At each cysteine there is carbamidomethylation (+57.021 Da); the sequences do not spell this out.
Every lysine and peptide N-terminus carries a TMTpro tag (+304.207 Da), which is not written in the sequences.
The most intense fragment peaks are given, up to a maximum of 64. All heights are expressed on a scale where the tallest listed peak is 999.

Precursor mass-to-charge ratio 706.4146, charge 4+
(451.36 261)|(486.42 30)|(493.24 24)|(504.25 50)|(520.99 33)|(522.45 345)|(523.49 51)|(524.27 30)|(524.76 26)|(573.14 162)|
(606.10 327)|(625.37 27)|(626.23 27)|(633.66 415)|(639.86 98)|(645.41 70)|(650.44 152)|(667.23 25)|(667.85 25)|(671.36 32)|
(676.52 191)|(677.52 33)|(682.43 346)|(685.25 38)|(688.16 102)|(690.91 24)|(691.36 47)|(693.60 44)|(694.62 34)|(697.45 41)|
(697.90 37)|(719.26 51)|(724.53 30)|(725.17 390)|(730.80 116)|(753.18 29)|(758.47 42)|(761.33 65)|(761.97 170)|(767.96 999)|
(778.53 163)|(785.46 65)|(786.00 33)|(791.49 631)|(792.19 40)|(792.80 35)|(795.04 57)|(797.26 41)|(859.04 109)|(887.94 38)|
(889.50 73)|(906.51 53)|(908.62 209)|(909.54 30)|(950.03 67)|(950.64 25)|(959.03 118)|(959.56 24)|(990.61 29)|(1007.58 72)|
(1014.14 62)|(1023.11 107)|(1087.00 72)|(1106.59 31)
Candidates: {"EKGNLTHSLQVTQQQAK": 0.99}
Modifications: only the fixed ones
Precursor error: +2.2 ppm
Share of listed intensity explained: 65%
Backbone bonds with an ion: 8 of 16
Measured neutral mass: 2821.629 Da
Identified fragments: 451.36 -> y1, 522.45 -> y2, 523.49 -> y2 isotope, 573.14 -> b10^3, 606.10 -> b11^3, 639.86 -> b12^3, 650.44 -> y3, 682.43 -> b13^3, 725.17 -> b14^3, 767.96 -> b15^3, 778.53 -> y4, 791.49 -> b16^3 or y16-H2O^3, 795.04 -> b9^2, 859.04 -> b10^2, 889.50 -> y5-NH3, 908.62 -> b11^2, 959.03 -> b12^2, 990.61 -> y6-NH3, 1007.58 -> y6, 1023.11 -> b13^2, 1106.59 -> y7

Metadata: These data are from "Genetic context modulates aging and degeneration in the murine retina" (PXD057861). The biological material was derived from Mus musculus. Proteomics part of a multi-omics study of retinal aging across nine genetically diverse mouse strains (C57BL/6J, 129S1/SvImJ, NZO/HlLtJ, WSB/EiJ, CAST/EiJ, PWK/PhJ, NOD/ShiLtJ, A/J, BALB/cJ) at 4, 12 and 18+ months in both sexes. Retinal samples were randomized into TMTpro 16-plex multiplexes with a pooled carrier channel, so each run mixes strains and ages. Experimental condition: material: retina; mixed conditions: nine mouse strains at 4, 12 and 18 months, both sexes, plus pooled carrier channel. Proteins were cut into peptides with trypsin. Fragmentation: CID; instrument: Orbitrap Eclipse. Expect fragment mass errors of up to 0.5 m/z.